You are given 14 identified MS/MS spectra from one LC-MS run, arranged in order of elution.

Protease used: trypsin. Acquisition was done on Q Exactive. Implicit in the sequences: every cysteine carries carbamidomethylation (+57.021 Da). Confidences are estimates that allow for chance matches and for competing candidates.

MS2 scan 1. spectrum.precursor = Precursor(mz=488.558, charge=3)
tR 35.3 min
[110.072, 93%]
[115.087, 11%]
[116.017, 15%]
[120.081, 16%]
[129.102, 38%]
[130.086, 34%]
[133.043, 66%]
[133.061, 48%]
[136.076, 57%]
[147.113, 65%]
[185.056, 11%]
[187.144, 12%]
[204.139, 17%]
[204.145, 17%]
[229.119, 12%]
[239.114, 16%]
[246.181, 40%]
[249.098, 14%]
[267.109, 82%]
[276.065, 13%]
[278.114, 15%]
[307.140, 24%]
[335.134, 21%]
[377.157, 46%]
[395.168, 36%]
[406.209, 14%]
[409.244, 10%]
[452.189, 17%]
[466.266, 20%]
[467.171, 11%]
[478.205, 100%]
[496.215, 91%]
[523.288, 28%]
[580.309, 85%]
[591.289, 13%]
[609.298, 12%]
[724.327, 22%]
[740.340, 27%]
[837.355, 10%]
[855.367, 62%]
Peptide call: HEQTIDCGGGYVK [0.99]
Mods: only the fixed ones
Chemical formula: C61H94N18O22S
Observed mass: 1462.652 Da
Explained peaks: 110.072 [Imm-H], 129.102 [y1-H2O], 130.086 [y1-NH3], 133.043 [Imm-C(cam)], 136.076 [Imm-Y], 147.113 [y1], 229.119 [internal ID], 239.114 [a2], 246.181 [y2], 249.098 [b2-H2O], 267.109 [b2], 276.065 [internal DC], 278.114 [internal GGY], 335.134 [internal GGGY], 377.157 [b3-H2O], 395.168 [b3], 409.244 [y3], 466.266 [y4], 478.205 [b4-H2O], 496.215 [b4], 523.288 [y5], 580.309 [y6], 591.289 [b5-H2O], 609.298 [b5], 724.327 [b6], 740.340 [y7], 837.355 [y8-H2O], 855.367 [y8]

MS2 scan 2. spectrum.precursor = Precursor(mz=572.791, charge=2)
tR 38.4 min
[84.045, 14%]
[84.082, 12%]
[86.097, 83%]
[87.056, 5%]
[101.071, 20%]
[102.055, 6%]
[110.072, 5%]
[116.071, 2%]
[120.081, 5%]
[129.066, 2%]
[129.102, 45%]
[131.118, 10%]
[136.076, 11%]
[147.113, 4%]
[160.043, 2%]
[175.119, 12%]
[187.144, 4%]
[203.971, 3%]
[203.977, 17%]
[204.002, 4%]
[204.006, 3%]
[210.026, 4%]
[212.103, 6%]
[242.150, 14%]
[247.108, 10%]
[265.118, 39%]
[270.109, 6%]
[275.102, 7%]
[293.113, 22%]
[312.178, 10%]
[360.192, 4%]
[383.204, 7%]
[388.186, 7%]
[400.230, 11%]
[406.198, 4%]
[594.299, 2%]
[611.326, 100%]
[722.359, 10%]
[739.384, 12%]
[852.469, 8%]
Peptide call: EYLQPNPGAR [0.99]
Mods: none
Chemical formula: C50H77N15O16
Observed mass: 1143.567 Da
Explained peaks: 84.045 [Imm-E-H2O], 86.097 [Imm-L/I], 87.056 [Imm-N], 101.071 [Imm-Q], 102.055 [a1], 129.066 [internal GA], 136.076 [Imm-Y], 175.119 [y1], 212.103 [internal PN], 242.150 [internal LQ], 265.118 [a2], 275.102 [b2-H2O], 293.113 [b2], 383.204 [y4-NH3], 388.186 [b3-H2O], 400.230 [y4], 406.198 [b3], 594.299 [y6-NH3], 611.326 [y6], 722.359 [y7-NH3], 739.384 [y7], 852.469 [y8]

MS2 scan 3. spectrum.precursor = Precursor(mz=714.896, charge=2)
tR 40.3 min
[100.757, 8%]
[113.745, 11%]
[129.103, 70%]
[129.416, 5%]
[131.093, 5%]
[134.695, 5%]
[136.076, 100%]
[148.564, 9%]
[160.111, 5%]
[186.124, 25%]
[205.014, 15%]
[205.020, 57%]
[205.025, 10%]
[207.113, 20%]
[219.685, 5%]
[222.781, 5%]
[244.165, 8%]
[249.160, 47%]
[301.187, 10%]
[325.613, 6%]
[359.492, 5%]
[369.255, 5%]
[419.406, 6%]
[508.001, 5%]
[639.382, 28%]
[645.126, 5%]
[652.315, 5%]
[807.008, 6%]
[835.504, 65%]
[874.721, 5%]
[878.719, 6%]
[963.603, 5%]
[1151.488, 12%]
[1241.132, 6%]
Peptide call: AYSSGKPVPQLGPK [0.90]
Mods: none
Chemical formula: C65H105N17O19
Observed mass: 1427.777 Da
Explained peaks: 129.103 [y1-H2O], 136.076 [Imm-Y], 186.124 [internal GK], 207.113 [a2], 244.165 [y2], 301.187 [y3], 639.382 [y6], 835.504 [y8], 963.603 [y9]

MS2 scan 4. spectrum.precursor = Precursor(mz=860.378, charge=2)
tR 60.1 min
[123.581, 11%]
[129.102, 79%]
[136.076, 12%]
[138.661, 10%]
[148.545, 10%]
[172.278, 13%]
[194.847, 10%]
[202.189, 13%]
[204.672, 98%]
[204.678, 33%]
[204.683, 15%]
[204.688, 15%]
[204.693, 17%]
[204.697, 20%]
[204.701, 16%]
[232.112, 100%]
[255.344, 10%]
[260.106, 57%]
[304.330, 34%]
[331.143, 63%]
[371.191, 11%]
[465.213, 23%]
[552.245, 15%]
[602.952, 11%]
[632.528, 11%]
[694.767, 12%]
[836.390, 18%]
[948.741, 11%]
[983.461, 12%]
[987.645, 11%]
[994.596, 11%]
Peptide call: CVAYNEFGNISCTGK [0.90]
Mods: only the fixed ones
Chemical formula: C72H110N20O25S2
Observed mass: 1718.741 Da
Explained peaks: 129.102 [y1-H2O], 136.076 [Imm-Y], 232.112 [a2], 260.106 [b2], 331.143 [b3], 465.213 [y4], 552.245 [y5], 836.390 [y8], 983.461 [y9]

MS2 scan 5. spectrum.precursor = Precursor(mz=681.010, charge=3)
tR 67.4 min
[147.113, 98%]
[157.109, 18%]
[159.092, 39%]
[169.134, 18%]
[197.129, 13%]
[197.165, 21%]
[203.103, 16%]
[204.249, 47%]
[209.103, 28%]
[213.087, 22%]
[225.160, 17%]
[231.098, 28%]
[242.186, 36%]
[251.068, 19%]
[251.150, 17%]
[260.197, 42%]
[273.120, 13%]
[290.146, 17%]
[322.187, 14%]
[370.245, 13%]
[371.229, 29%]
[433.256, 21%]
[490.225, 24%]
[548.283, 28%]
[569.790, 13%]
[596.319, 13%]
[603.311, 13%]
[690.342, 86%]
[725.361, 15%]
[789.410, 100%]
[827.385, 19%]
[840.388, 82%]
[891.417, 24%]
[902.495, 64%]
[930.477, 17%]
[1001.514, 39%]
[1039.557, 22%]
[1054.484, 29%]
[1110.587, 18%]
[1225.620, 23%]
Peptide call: RYIYEDVDRQWEQLK [0.99]
Mods: none
Chemical formula: C92H137N25O28
Observed mass: 2040.008 Da
Explained peaks: 147.113 [y1], 159.092 [Imm-W], 242.186 [y2-H2O], 260.197 [y2], 370.245 [y3-H2O], 371.229 [y3-NH3], 433.256 [b3], 596.319 [b4], 725.361 [b5], 827.385 [b12(2+)], 840.388 [b6], 891.417 [b13(2+)], 1054.484 [b8]

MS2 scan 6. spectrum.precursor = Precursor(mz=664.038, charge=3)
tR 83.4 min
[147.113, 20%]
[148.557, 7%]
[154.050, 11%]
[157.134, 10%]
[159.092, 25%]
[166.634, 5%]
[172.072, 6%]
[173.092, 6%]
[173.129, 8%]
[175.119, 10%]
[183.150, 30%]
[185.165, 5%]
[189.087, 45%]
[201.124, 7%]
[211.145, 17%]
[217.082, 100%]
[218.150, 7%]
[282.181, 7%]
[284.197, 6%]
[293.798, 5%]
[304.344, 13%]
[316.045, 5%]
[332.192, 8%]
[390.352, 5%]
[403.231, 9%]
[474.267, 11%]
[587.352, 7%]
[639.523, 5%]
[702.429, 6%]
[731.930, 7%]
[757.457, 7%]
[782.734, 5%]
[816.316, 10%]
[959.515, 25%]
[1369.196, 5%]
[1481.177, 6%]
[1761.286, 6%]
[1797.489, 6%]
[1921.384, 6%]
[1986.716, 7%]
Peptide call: SEIPLALGHLSDGIIAANAK [0.90]
Mods: none
Chemical formula: C88H148N24O28
Observed mass: 1989.092 Da
Explained peaks: 147.113 [y1], 183.150 [internal IP-CO], 189.087 [a2], 201.124 [y2-NH3], 211.145 [internal IP], 217.082 [b2], 218.150 [y2], 282.181 [internal PLA], 284.197 [internal GII], 332.192 [y3], 403.231 [y4], 474.267 [y5], 587.352 [y6], 757.457 [y8], 959.515 [y10]

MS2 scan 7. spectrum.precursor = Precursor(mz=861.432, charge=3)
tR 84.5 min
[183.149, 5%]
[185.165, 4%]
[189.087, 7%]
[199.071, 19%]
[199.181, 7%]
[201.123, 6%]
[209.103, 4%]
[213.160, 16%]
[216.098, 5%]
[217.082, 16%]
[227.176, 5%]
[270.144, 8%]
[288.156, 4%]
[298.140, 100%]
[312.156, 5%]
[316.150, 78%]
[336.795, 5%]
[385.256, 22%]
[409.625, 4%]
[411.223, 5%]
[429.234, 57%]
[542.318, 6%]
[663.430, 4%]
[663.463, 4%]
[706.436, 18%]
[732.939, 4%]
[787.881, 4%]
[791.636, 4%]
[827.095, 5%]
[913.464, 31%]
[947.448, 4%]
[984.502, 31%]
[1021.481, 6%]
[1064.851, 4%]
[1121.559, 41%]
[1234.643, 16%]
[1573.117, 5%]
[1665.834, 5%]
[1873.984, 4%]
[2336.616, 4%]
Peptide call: DTVLIFSTDNGGQIHAGGNNWPLR [0.90]
Mods: none
Chemical formula: C113H172N34O36
Observed mass: 2581.274 Da
Explained peaks: 185.165 [internal VL-CO], 189.087 [a2], 199.071 [b2-H2O], 199.181 [internal LI-CO], 201.123 [internal TV], 209.103 [internal HA], 213.160 [internal VL], 217.082 [b2], 227.176 [internal LI], 288.156 [a3], 298.140 [b3-H2O], 316.150 [b3], 385.256 [y3], 411.223 [b4-H2O], 429.234 [b4], 542.318 [b5], 913.464 [y8], 947.448 [y18(2+)], 984.502 [y9], 1121.559 [y10], 1234.643 [y11]

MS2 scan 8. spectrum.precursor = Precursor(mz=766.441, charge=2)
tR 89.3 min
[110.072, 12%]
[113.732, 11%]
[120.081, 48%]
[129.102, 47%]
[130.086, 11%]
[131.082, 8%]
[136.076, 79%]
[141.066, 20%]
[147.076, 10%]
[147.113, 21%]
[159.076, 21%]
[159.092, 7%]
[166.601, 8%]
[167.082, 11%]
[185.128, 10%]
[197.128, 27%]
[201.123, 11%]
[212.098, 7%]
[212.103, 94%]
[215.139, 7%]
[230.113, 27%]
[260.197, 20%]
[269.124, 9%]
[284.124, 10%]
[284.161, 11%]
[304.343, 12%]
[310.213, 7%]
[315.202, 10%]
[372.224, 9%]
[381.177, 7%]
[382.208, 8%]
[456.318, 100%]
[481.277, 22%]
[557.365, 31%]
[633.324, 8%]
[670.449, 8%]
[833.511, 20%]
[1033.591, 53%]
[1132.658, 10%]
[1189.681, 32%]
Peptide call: GTALGVAEYLTPVLK [0.99]
Mods: none
Chemical formula: C71H118N16O21
Observed mass: 1530.867 Da
Explained peaks: 129.102 [y1-H2O], 130.086 [y1-NH3], 131.082 [a2], 136.076 [Imm-Y], 141.066 [b2-H2O], 147.113 [y1], 159.076 [b2], 185.128 [internal AL], 197.128 [internal PV], 212.103 [b3-H2O], 215.139 [internal LT], 230.113 [b3], 260.197 [y2], 310.213 [internal PVL], 382.208 [b5-H2O], 456.318 [y4], 481.277 [b6-H2O], 557.365 [y5], 670.449 [y6], 833.511 [y7], 1033.591 [y9], 1132.658 [y10], 1189.681 [y11]

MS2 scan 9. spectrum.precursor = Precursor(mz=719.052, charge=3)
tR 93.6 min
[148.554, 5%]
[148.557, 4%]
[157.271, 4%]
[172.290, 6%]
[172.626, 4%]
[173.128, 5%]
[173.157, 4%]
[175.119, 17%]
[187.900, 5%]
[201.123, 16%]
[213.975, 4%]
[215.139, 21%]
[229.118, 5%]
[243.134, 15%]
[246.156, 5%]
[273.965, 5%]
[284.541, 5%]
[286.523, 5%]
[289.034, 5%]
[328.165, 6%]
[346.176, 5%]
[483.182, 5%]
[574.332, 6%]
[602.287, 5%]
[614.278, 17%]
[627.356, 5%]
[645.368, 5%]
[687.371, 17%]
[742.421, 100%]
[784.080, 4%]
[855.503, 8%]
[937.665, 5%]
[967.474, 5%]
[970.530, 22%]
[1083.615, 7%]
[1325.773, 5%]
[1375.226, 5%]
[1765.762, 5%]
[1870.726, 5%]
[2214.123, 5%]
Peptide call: LEGEGGAPFTIIDLPATNIAR [0.99]
Mods: none
Chemical formula: C96H155N25O31
Observed mass: 2154.134 Da
Explained peaks: 175.119 [y1], 201.123 [internal ID-CO], 215.139 [a2], 229.118 [internal ID], 243.134 [b2], 246.156 [y2], 328.165 [internal PFT-H2O], 346.176 [internal PFT], 574.332 [y5], 614.278 [b7], 627.356 [y6-H2O], 645.368 [y6], 687.371 [internal PFTIID], 742.421 [y7], 855.503 [y8], 970.530 [y9], 1083.615 [y10]

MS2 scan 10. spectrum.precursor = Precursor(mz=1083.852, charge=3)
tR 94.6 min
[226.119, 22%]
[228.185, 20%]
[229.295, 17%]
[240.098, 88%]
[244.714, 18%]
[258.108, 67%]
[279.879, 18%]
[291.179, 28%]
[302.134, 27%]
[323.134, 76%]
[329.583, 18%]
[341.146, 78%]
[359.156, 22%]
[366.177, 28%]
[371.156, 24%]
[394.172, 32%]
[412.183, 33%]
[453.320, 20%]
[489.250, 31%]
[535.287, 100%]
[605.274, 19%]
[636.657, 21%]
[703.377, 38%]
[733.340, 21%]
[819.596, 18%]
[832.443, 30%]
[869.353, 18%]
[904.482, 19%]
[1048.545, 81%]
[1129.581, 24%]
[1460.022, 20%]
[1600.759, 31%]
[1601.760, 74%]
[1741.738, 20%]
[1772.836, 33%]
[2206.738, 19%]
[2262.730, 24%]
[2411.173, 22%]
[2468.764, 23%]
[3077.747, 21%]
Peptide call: EQTAESPPFFLMVATPACHSPFTPAPQYK [0.90]
Mods: only the fixed ones
Chemical formula: C149H217N35O43S2
Observed mass: 3248.534 Da
Explained peaks: 226.119 [internal PQ], 240.098 [b2-H2O], 258.108 [b2], 302.134 [internal TAE], 341.146 [b3-H2O], 359.156 [b3], 412.183 [b4-H2O], 489.250 [internal PPFF], 535.287 [y4], 703.377 [y6], 1048.545 [y9], 1600.759 [y14], 1772.836 [y16]

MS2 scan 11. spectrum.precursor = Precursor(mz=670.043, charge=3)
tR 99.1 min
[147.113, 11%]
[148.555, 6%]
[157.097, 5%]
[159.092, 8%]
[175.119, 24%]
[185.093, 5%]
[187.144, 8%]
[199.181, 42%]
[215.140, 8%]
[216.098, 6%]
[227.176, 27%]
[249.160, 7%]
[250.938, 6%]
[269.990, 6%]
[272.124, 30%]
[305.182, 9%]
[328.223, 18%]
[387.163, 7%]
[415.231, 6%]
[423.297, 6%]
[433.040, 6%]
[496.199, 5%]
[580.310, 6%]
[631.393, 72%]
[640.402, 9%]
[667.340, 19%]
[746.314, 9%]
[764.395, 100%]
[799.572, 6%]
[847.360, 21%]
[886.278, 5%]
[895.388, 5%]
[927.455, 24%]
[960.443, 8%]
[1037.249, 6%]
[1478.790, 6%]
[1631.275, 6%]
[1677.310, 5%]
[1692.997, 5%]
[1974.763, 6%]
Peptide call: LITIAQLSQLYPSFQSAK [0.99]
Mods: none
Chemical formula: C93H150N22O27
Observed mass: 2007.107 Da
Explained peaks: 147.113 [y1], 157.097 [internal PS-CO], 185.093 [internal PS], 187.144 [internal IT-CO], 199.181 [a2], 215.140 [internal IT], 216.098 [internal SQ], 227.176 [b2], 305.182 [y3], 328.223 [b3], 415.231 [y4-H2O], 423.297 [b4-H2O], 580.310 [y5], 640.402 [b6], 667.340 [y6], 764.395 [y7], 927.455 [y8]

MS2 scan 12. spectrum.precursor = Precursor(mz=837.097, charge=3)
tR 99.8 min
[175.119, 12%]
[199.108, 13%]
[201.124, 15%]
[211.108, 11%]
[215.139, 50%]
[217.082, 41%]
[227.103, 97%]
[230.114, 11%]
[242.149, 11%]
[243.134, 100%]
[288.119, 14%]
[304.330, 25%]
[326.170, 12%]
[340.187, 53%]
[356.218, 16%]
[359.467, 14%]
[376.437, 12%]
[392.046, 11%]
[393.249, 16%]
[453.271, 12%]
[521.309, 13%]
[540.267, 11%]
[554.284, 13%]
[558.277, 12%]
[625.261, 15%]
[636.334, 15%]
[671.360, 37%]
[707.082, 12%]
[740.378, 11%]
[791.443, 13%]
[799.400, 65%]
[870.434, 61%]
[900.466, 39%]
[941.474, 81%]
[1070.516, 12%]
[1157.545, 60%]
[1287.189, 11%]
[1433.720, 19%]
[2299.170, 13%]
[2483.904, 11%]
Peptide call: IELSEVTQPELISEAAYDQFVK [0.99]
Mods: none
Chemical formula: C113H177N25O39
Observed mass: 2508.269 Da
Explained peaks: 199.108 [internal PE-CO], 201.124 [internal LS], 215.139 [a2], 217.082 [internal SE], 227.103 [internal PE], 230.114 [internal TQ], 243.134 [b2], 288.119 [internal SEA], 340.187 [internal PEL], 356.218 [b3], 393.249 [y3], 453.271 [internal PELI], 521.309 [y4], 554.284 [b5-H2O], 636.334 [y5], 671.360 [b6], 799.400 [y6], 870.434 [y7], 900.466 [b8], 941.474 [y8], 1070.516 [y9], 1157.545 [y10]

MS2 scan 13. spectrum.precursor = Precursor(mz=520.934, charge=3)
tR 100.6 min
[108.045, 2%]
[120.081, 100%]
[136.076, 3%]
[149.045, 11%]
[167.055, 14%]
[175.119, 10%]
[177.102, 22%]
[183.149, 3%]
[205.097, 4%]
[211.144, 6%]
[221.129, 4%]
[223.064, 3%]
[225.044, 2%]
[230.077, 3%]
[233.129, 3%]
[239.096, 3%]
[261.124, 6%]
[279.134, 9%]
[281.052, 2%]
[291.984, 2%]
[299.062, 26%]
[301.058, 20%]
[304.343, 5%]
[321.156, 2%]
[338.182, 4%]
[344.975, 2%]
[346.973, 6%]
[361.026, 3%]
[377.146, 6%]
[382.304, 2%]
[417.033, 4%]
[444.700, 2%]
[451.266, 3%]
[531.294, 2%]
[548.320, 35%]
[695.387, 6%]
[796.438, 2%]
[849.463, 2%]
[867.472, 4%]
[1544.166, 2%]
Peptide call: GFNDFIATFPLYR [0.99]
Mods: none
Chemical formula: C76H105N17O19
Observed mass: 1559.780 Da
Explained peaks: 120.081 [Imm-F], 136.076 [Imm-Y], 175.119 [y1], 177.102 [a2], 183.149 [internal PL-CO], 205.097 [b2], 211.144 [internal PL], 230.077 [internal ND], 321.156 [y2-NH3], 338.182 [y2], 377.146 [internal FND], 451.266 [y3], 531.294 [y4-NH3], 548.320 [y4], 695.387 [y5], 796.438 [y6], 849.463 [y7-H2O], 867.472 [y7]

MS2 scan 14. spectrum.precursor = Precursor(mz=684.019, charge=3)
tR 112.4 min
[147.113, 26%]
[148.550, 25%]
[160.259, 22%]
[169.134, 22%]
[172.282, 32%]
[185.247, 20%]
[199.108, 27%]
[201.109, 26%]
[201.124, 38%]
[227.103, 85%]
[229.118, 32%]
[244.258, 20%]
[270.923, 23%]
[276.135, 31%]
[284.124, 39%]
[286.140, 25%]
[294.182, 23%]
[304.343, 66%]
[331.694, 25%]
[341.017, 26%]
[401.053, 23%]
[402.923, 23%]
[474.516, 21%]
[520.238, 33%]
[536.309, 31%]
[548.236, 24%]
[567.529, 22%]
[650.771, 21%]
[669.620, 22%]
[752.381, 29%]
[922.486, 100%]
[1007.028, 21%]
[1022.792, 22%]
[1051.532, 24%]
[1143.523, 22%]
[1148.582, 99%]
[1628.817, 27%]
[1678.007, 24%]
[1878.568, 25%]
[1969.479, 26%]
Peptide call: IDIGDFQLPEGLTDELFK [0.90]
Mods: none
Chemical formula: C94H144N20O31
Observed mass: 2049.035 Da
Explained peaks: 147.113 [y1], 201.124 [a2], 229.118 [b2], 284.124 [internal PEG], 286.140 [internal DIG], 294.182 [y2], 536.309 [y4], 752.381 [y6], 922.486 [y8], 1051.532 [y9], 1148.582 [y10]